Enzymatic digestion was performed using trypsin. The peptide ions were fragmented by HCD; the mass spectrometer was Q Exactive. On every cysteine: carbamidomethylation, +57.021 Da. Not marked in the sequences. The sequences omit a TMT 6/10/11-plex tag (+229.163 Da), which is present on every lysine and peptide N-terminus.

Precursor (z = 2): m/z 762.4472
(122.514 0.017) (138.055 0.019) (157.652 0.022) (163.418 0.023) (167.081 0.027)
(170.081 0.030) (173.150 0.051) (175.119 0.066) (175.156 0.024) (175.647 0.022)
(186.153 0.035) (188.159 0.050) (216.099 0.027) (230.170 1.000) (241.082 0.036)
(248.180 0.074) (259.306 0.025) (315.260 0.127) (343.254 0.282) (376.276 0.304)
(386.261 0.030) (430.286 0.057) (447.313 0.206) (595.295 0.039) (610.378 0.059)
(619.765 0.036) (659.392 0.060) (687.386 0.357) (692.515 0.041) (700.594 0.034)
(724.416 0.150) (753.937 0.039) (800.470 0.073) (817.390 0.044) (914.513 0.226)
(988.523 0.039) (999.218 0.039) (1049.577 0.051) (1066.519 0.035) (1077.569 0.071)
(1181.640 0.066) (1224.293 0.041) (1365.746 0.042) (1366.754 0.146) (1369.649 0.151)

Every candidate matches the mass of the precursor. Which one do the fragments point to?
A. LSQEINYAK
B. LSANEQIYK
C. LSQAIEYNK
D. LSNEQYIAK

A, i.e. LSQEINYAK. Count the b and y ions that match: 11 for A, 4 for B, 4 for C and 6 for D.

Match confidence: 99%
Assigned peaks:
376.276: y1
447.313: y2
610.378: y3
724.416: y4
1181.640: y8
343.254: b1
430.286: b2
687.386: b4
800.470: b5
914.513: b6
1077.569: b7
315.260: a1
659.392: a4
1049.577: a7
753.937: p-NH3^2
216.099: int. SQ
230.170: cleaved tag